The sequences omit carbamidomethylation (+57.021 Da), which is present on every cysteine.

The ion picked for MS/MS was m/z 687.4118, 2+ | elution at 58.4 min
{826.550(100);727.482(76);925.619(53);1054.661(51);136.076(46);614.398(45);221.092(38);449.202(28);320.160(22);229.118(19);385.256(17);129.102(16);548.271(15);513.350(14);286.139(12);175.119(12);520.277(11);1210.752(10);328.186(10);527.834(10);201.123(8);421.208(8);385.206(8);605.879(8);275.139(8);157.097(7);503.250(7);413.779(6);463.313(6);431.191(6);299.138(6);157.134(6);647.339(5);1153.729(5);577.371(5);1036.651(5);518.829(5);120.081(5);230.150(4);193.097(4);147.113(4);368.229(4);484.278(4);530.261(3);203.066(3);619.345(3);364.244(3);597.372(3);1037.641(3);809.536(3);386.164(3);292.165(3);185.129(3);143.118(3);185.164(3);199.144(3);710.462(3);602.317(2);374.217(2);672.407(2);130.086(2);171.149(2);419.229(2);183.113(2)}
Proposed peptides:
#1 YGVEVVITKPLR (confidence 0.99)
Mods: none | Chemical formula: C64H108N16O17 | Precursor mass error: +0.9 ppm | Matched intensity: 91% | Observed mass: 1372.809 Da | Peptide ends: one end was not made by the enzyme
Annotation:
| m/z | ion |
|---|---|
| 175.119 | y1 |
| 385.256 | y3 |
| 513.350 | y4 |
| 614.398 | y5 |
| 727.482 | y6 |
| 364.244 | y6++ |
| 826.550 | y7 |
| 413.779 | y7++ |
| 925.619 | y8 |
| 463.313 | y8++ |
| 1054.661 | y9 |
| 527.834 | y9++ |
| 1153.729 | y10 |
| 577.371 | y10++ |
| 1210.752 | y11 |
| 605.879 | y11++ |
| 221.092 | b2 |
| 320.160 | b3 |
| 449.202 | b4 |
| 548.271 | b5 |
| 647.339 | b6 |
| 368.229 | y3-NH3 |
| 597.372 | y5-NH3 |
| 710.462 | y6-NH3 |
| 1036.651 | y9-H2O |
| 1037.641 | y9-NH3 |
| 518.829 | y9-H2O++ |
| 431.191 | b4-H2O |
| 530.261 | b5-H2O |
| 193.097 | a2 |
| 292.165 | a3 |
| 421.208 | a4 |
| 520.277 | a5 |
| 619.345 | a6 |
| 129.102 | int(GV-CO) |
| 157.097 | int(GV) |
| 171.149 | int(VV-CO) |
| 199.144 | int(VV) |
| 201.123 | int(VE-CO) |
| 229.118 | int(VE) |
| 230.150 | int(TK) |
| 286.139 | int(GVE) |
| 328.186 | int(VEV) |
| 385.206 | int(GVEV) |
| 136.076 | immonium Y |

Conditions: The sample: organism: Metallosphaera javensis; material: whole cells; treatment: none (host monoculture). Protease used: trypsin. Run on Orbitrap Exploris 480, fragmented with HCD.